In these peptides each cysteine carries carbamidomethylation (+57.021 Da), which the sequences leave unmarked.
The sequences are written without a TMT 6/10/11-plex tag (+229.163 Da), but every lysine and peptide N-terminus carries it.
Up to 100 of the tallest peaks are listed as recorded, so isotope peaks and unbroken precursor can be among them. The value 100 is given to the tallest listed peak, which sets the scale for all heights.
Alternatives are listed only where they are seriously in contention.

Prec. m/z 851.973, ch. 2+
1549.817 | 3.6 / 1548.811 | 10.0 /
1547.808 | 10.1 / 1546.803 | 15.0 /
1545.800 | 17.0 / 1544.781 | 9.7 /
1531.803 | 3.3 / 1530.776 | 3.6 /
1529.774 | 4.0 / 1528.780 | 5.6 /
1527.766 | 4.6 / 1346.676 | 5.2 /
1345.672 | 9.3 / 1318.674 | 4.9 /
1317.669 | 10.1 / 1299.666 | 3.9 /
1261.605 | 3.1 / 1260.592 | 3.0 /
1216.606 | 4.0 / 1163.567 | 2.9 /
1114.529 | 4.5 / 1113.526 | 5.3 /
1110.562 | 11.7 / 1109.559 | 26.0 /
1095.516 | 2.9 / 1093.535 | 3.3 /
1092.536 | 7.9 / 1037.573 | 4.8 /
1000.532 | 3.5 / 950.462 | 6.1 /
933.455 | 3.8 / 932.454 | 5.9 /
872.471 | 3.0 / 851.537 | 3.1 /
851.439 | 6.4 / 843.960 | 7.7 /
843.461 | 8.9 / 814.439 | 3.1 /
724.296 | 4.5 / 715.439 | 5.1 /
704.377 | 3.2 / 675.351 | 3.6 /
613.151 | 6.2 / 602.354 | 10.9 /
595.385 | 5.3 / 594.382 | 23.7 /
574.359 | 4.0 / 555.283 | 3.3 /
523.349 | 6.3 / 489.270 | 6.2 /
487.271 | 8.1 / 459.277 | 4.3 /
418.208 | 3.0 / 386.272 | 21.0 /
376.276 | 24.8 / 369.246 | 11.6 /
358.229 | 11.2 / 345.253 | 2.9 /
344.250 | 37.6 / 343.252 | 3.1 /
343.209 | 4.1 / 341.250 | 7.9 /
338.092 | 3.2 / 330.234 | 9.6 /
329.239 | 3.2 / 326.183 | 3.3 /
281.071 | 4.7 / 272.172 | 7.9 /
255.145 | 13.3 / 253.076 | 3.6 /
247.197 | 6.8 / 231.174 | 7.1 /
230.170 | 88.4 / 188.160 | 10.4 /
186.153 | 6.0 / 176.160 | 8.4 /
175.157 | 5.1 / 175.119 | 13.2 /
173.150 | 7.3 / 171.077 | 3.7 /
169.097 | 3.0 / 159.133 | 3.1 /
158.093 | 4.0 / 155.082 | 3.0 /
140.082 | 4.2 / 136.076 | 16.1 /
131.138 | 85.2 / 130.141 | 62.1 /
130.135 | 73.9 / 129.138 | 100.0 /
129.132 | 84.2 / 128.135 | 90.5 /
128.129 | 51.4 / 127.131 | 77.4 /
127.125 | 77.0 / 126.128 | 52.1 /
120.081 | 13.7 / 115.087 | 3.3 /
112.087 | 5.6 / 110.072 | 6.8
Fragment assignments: 376.276 y1 | 523.349 y2 | 594.382 y3 | 872.471 y5 | 1000.532 y7 | 1317.669 y10 | 386.272 b1 | 1109.559 b8 | 555.283 b8++ | 1299.666 y10-H2O | 814.439 b6-NH3 | 1092.536 b8-NH3 | 1163.567 b9-NH3 | 843.461 precursor-NH3++ | 112.087 imm. R-NH3 | 120.081 imm. F | 136.076 imm. Y | 230.170 intact tag | 126.128 reporter | 127.125 reporter | 127.131 reporter | 128.129 reporter | 128.135 reporter | 129.132 reporter | 129.138 reporter | 130.135 reporter | 130.141 reporter | 131.138 reporter | 231.174 intact tag isotope | 595.385 y3 isotope | 843.960 precursor-NH3++ isotope | 1093.535 b8-NH3 isotope | 1110.562 b8 isotope | 1318.674 y10 isotope
Hits: {"RPGYGAYDAFK": "99%"}
Share of listed intensity explained: 71%
Bonds covered: 6 of 10
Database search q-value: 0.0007
Precursor neutral mass: 1701.931 Da
Order not shown by the fragments: P2-Y4, G5-A6, Y7-D8

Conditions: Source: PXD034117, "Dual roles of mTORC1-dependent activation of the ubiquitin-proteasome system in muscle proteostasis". The sample was taken from Mus musculus. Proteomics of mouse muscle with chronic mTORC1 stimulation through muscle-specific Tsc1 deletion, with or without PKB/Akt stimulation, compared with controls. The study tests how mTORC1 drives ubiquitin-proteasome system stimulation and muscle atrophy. Gastrocnemius or tibialis anterior lysed in SDC, trypsin digested, TMT 10-plex labeled, high-pH fractionated into 12 fractions; nanoLC (EASY-nLC 1000, C18, 90 min gradient) on Q Exactive HF, HCD. The sample: material: skeletal muscle. The proteins underwent trypsin digestion. Mass spectrometer used: Q Exactive HF.